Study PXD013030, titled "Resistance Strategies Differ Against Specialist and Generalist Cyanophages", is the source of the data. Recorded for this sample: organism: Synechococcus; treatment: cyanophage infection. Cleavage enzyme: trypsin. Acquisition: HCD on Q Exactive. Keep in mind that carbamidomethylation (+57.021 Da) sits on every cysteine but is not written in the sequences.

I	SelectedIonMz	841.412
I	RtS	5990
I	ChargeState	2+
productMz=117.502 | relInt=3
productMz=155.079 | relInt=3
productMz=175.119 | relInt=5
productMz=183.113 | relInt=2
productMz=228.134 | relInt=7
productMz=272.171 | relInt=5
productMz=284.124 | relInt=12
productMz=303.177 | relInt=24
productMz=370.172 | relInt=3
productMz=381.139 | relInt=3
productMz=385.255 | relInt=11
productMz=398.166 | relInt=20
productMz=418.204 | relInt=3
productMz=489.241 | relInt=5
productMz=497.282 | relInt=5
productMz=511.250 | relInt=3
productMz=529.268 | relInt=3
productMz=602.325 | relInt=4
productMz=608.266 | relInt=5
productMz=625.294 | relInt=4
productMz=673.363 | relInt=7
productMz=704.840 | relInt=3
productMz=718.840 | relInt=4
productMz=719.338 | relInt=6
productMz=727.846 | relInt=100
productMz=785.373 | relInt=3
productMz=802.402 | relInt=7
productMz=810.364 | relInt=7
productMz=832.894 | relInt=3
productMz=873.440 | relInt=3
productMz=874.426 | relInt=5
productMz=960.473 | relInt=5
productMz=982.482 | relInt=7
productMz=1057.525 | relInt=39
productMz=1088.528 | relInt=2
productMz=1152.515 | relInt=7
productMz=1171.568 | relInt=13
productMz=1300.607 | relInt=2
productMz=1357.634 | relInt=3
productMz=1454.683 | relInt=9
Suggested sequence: LNPGENPSAEALADQR
Confidence: near certain
Modifications: none | Chemical formula: C69H112N22O27 | Monoisotopic mass: 1680.8067 Da | Intensity explained: 83% | Backbone bonds with an ion: 14 of 15 | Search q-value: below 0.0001
Ions assigned: y1 (175.119); y2 (303.177); y3 (418.204); y4 (489.241); y5 (602.325); y6 (673.363); y7 (802.402); y8 (873.440); y9 (960.473); y10 (1057.525); y10++ (529.268); y11 (1171.568); y12 (1300.607); y13 (1357.634); y14 (1454.683); y14++ (727.846); b2 (228.134); b5 (511.250); b6 (625.294); y7-NH3 (785.373); y14-H2O++ (718.840); y14-NH3++ (719.338); b6-NH3 (608.266); prec-NH3++ (832.894); internal-PGE (284.124); internal-NPSA (370.172); internal-NPGE (398.166)